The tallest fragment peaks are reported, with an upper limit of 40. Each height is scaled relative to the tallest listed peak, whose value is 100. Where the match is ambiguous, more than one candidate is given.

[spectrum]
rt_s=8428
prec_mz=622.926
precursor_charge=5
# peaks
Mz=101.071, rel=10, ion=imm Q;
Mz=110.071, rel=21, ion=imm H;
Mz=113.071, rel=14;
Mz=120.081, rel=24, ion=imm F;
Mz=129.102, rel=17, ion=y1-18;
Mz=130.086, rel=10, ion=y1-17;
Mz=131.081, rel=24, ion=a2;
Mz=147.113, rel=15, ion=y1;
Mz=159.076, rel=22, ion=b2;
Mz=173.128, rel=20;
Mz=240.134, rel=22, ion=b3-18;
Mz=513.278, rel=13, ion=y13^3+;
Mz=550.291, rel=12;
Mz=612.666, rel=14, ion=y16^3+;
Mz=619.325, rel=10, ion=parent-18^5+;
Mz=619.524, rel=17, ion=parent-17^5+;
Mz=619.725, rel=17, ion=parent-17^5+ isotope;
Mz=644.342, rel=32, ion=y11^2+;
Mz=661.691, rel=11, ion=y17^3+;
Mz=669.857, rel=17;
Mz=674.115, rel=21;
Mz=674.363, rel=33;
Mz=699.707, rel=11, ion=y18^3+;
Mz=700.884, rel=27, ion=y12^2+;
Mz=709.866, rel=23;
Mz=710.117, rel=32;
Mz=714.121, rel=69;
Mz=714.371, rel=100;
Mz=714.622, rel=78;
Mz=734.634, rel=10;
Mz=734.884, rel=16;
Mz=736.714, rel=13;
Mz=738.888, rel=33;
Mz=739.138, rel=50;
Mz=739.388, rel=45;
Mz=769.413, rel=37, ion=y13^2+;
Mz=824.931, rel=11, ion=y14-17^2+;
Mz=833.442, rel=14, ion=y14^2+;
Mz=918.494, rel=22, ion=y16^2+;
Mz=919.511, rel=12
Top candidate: GTVC(cam)QRIAQNFGLQHLSSGHFLRENIK - 0.90
Chemical formula: C135H216N44O39S
Cleavages seen: 9 of 26
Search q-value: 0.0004
From protein: Adenylate kinase 4, mitochondrial (AK4, P27144)
Residues: 19-45

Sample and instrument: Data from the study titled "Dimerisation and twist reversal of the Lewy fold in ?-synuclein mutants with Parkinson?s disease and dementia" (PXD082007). Organism of origin: Homo sapiens. Sample details: material: brain; extract: sarkosyl-insoluble fraction; method: label-free LC-MS/MS, Q Exactive Plus. Proteins were subjected to digestion with trypsin. Precursors were fragmented using HCD.